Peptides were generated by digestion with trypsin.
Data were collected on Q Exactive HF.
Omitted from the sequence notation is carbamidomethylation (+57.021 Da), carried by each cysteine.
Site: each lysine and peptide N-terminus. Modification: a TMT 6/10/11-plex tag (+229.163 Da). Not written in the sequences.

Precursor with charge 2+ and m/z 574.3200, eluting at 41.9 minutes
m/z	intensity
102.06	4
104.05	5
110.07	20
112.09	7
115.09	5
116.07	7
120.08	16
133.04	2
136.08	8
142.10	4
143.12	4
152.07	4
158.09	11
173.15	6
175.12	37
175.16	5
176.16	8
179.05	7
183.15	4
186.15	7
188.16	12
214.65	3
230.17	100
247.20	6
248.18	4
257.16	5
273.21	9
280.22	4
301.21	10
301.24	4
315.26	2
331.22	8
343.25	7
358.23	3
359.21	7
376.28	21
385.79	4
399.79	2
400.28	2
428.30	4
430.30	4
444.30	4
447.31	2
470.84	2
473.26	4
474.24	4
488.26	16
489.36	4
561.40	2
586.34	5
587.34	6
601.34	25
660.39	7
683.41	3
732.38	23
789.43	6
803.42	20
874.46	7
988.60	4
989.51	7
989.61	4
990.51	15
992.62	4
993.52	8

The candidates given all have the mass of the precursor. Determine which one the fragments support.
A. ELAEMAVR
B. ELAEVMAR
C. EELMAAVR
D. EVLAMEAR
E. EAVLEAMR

The answer is C.

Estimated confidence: 90%
Peak labels:
y1: 175.12
y6: 660.39
y7: 789.43
b1: 359.21
b2: 488.26
b3: 601.34
b4: 732.38
b5: 803.42
b6: 874.46
y1-17: 158.09
y2-17: 257.16
a1: 331.22
imm(E): 102.06
imm(M): 104.05
imm(R-17): 112.09
cleaved tag: 230.17